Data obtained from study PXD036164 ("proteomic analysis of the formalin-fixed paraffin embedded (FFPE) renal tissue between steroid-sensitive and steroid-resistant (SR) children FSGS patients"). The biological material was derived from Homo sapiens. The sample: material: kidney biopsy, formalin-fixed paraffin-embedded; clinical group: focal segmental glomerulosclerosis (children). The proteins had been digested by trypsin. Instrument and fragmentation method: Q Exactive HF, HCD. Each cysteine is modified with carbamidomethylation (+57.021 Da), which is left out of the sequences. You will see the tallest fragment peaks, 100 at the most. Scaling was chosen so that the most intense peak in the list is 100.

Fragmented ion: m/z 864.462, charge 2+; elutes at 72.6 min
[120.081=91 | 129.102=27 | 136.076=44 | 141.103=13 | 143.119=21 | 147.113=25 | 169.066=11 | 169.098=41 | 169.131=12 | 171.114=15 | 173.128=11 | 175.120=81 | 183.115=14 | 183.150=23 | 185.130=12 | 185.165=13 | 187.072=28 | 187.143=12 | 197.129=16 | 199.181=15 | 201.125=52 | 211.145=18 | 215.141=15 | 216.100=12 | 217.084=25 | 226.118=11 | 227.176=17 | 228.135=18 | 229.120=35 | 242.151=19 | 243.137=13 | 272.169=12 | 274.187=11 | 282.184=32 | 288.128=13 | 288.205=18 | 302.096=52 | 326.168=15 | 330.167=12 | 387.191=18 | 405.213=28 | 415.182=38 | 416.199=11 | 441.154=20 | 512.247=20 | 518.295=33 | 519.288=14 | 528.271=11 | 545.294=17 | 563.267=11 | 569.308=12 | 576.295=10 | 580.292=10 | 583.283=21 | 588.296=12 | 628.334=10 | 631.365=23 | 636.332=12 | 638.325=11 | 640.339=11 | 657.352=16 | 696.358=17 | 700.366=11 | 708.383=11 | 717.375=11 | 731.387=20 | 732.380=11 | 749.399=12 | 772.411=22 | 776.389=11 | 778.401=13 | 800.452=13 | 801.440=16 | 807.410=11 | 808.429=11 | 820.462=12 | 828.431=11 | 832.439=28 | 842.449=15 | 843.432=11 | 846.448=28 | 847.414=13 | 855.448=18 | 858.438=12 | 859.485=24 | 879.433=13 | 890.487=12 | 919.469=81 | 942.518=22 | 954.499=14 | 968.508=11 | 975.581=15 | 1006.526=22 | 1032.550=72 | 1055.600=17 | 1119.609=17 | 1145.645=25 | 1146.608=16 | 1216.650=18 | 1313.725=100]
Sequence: (+27.99)-SADLPAIISTWQELR
Confidence: 0.90
Chemical formula: C77H122N20O25
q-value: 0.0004
Source protein: Serine--tRNA ligase, mitochondrial (SARS2, Q9NP81)
Residues the ladder does not order: S1-A2, Q12-E13
Identified fragments: y1 175.120 | y2 288.205 | y4 545.294 | y5 731.387 | y6 832.439 | y7 919.469 | y8 1032.550 | y9 1145.645 | y10 1216.650 | y11 1313.725 | y11^2+ 657.352 | b2 187.072 | b3 302.096 | b4 415.182 | b6 583.283 | b7 696.358 | y4-NH3 528.271 | a4 387.191 | parent-H2O^2+ 855.448 | int LPA 282.184